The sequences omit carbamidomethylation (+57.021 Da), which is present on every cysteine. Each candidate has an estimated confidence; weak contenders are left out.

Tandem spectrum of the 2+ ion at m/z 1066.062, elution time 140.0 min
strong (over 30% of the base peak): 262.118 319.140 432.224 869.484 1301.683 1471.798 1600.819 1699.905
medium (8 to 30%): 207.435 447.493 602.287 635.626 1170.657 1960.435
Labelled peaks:
ion	m/z
y8	869.484
y11	1170.657
y12	1301.683
y14	1471.798
y16	1699.905
b2	262.118
b3	319.140
b4	432.224
Candidate peptides:
- NFGIVEGLMTTVHAITATQK: highly likely
Mods: none
Molecular formula: C94H155N25O29S
Theoretical neutral mass: 2130.1143 Da
Cleavages seen: 7 of 19
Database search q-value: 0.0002
Protein: Glyceraldehyde-3-phosphate dehydrogenase (GAPDH, P04406)
Protein's organism: Homo sapiens
Precursor neutral mass: 2130.109 Da
Termini: one end was not made by the enzyme

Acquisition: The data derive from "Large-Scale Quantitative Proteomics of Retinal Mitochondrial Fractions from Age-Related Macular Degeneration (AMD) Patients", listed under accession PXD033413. Sampled organism(s): Homo sapiens. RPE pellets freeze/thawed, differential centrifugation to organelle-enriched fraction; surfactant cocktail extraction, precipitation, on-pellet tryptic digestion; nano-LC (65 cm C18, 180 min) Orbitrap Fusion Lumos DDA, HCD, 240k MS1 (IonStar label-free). The digesting enzyme was trypsin. Recorded on Orbitrap Fusion Lumos.